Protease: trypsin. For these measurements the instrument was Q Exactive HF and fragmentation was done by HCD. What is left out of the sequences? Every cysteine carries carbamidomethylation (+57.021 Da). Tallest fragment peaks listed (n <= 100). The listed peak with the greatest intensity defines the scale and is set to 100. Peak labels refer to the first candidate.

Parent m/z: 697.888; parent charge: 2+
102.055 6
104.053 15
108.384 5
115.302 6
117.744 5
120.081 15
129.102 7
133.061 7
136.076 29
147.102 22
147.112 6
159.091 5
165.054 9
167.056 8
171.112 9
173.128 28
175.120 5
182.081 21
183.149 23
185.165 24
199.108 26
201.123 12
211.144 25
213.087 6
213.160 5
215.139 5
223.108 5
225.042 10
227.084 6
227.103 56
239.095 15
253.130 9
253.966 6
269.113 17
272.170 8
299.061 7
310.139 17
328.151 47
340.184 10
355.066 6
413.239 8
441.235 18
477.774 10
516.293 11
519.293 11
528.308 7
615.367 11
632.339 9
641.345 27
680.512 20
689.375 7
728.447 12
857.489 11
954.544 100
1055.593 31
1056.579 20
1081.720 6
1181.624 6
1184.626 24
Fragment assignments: 175.120 y1; 272.170 y2; 516.293 y4; 615.367 y5; 728.447 y6; 857.489 y7; 954.544 y8; 477.774 y8++; 1055.593 y9; 528.308 y9++; 1184.626 y10; 641.345 y11++; 211.144 b2; 340.184 b3; 441.235 b4; 519.293 y9-H2O++; 632.339 y11-H2O++; 183.149 a2; 413.239 a4; 689.375 parent-NH3++; 171.112 TP-CO internal; 185.165 LV-CO internal; 199.108 TP internal; 213.160 LV internal; 227.103 PE internal; 310.139 PET-H2O internal; 328.151 PET internal; 102.055 immonium E; 104.053 immonium M
Top hit: LPETPELVLMPR
Match confidence: very high
Also possible: none
Intensity explained: 63%
Backbone bonds with an ion: 10 of 11